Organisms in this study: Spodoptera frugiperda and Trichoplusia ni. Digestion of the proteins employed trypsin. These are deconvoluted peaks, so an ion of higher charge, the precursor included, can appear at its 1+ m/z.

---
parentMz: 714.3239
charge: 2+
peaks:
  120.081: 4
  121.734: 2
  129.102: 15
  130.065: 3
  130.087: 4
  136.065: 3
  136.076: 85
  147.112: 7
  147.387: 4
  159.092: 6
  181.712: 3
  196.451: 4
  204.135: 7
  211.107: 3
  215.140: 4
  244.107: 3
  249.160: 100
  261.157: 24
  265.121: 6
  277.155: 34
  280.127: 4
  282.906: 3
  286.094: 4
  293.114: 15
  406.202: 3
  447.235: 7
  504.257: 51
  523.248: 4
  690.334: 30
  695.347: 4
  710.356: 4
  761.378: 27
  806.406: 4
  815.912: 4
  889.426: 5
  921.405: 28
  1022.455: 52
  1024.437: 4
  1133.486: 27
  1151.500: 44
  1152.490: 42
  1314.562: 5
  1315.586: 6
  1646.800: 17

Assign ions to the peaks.
y1-H2O (129.102), y1-NH3 (130.087), Y immonium (136.076), y1 (147.112), W immonium (159.092), internal WG (244.107), a2 (249.160), y2 (261.157), internal YE-CO (265.121), b2 (277.155), internal YE (293.114), b3 (406.202), y3 (447.235), y4 (504.257), y5 (690.334), y6 (761.378), y7 (921.405), y8 (1022.455), y9-H2O (1133.486), y9 (1151.500), y10 (1314.562)

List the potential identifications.
#1 LYETC[+57.0215]AWGWNK, probability 99%

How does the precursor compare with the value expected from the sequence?
The computed m/z is 714.3243; the error is therefore -0.5 ppm.

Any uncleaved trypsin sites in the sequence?
No missed cleavages.